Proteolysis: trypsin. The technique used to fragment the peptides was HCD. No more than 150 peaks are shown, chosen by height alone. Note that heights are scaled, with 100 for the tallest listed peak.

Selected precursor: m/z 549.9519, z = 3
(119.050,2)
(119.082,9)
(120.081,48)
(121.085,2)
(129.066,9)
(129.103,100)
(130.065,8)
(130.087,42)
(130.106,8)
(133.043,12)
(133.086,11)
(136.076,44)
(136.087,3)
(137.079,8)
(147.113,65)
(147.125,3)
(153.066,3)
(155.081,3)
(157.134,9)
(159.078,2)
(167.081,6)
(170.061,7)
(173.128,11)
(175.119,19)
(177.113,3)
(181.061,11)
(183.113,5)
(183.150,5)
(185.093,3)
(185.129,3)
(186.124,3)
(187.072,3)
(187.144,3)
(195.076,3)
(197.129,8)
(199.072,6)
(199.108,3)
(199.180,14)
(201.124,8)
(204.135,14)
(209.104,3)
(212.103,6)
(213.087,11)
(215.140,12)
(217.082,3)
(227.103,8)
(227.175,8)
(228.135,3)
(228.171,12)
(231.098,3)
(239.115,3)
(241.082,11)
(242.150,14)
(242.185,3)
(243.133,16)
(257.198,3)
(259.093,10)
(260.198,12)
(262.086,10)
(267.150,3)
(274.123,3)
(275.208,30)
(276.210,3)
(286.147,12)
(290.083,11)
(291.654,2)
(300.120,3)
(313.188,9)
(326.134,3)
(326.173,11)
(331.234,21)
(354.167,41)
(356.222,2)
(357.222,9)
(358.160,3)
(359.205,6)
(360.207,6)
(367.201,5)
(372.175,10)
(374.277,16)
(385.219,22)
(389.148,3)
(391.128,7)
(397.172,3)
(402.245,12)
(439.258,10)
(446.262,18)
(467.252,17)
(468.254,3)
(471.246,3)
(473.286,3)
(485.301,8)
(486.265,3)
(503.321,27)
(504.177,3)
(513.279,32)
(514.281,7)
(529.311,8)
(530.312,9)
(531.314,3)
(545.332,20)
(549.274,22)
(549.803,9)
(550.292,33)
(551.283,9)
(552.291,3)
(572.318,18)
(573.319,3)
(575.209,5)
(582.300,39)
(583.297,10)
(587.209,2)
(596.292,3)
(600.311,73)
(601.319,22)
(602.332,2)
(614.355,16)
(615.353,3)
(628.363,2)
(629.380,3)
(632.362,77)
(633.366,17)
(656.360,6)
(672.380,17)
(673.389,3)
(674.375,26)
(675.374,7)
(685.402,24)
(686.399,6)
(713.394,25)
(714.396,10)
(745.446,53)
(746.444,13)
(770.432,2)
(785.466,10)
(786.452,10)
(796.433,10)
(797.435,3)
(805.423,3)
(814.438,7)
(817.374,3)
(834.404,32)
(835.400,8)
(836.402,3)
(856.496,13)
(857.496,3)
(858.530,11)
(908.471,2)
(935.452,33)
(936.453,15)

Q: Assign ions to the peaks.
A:
y1-H2O: 129.103
y1-NH3: 130.087
y1-H2O M+1: 130.106
immonium C(cam): 133.043
y1: 147.113
y2-H2O: 242.185
y2: 260.198
b2: 286.147
b5-H2O++: 291.654
y3: 331.234
a3: 357.222
b3: 385.219
internal-C(+57.02)EV: 389.148
internal-TC(+57.02)E: 391.128
y4: 446.262
internal-C(+57.02)EVD: 504.177
b4: 513.279
b4 M+1: 514.281
y5: 545.332
a5: 572.318
a5 M+1: 573.319
b5-H2O: 582.300
b5: 600.311
b5 M+1: 601.319
y6-H2O: 656.360
y6: 674.375
y6 M+1: 675.374
a6: 685.402
a6 M+1: 686.399
b6: 713.394
b6 M+1: 714.396
a7: 786.452
b7-H2O: 796.433
b7-H2O M+1: 797.435
b7: 814.438
y7-NH3: 817.374
y7: 834.404
y7 M+1: 835.400
y7 M+2: 836.402
y8: 935.452
y8 M+1: 936.453

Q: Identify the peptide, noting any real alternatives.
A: RQ(+0.98)VQSLTC(+57.02)EVDALK
Match probability: 0.98
Other possibilities: -

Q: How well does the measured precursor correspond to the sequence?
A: The mass error is +2.5 ppm, as the calculated m/z is 549.9505.